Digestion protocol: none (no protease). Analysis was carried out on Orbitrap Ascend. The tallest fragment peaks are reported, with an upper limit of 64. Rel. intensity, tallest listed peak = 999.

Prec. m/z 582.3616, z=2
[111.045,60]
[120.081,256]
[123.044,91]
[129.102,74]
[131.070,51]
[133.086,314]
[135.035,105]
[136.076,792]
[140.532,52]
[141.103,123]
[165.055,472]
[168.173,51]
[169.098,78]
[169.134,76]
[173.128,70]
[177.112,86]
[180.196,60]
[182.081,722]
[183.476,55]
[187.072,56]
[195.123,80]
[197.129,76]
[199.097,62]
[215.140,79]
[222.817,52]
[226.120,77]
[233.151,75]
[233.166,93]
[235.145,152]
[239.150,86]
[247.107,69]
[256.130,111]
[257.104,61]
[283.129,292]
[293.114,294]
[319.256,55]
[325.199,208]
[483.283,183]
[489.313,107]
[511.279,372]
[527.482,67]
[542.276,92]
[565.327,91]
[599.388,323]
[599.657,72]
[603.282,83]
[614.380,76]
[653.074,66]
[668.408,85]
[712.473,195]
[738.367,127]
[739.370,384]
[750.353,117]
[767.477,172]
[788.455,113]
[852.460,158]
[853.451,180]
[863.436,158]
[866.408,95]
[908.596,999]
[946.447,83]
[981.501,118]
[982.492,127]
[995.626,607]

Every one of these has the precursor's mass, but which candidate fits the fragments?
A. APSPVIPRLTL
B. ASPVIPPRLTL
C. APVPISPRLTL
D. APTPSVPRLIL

The answer is A, APSPVIPRLTL. Match counts for b and y ions: 7 for A, 5 for B, 5 for C and 2 for D.

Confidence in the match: 99%
Assignments: {"141.103": "a2", "169.098": "b2", "215.140": "y2-H2O", "233.151": "y2", "256.130": "b3", "489.313": "y9-H2O++", "599.388": "y5", "712.473": "y6", "908.596": "y8", "995.626": "y9"}